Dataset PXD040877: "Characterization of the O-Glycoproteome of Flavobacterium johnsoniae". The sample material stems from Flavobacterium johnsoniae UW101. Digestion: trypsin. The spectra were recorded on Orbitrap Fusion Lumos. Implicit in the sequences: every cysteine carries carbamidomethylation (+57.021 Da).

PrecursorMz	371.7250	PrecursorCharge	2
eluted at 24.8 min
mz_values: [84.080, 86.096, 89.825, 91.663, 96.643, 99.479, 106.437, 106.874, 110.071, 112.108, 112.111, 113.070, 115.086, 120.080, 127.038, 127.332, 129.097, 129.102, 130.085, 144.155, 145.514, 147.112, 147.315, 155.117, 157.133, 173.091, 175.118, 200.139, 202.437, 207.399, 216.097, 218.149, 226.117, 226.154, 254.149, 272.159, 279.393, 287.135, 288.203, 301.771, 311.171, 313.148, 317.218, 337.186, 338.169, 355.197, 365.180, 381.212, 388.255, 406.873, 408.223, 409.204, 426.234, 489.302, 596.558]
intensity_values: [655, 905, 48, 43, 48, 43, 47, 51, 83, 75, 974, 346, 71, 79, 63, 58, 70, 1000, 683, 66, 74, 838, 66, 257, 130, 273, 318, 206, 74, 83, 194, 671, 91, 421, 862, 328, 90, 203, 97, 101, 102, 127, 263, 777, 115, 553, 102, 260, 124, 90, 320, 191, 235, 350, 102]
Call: [+26.0157]-INTAVAK
ID confidence: 90%
Modifications: an acetaldehyde adduct on the N-terminus
Precursor mass error: -4.1 ppm
Matched intensity: 77%
Cleavages seen: 5 of 6
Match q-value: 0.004
Species: Flavobacterium johnsoniae
Neutral mass: 741.435 Da
Peaks accounted for:
immonium K-NH3	84.080
immonium L/I	86.096
a1	112.111
y1-H2O	129.102
y1-NH3	130.085
y1	147.112
internal TA	173.091
y2-H2O	200.139
internal NT	216.097
y2	218.149
a2	226.154
b2	254.149
internal TAV	272.159
internal NTA	287.135
y3	317.218
b3-H2O	337.186
b3-NH3	338.169
b3	355.197
y4	388.255
b4-H2O	408.223
b4-NH3	409.204
b4	426.234
y5	489.302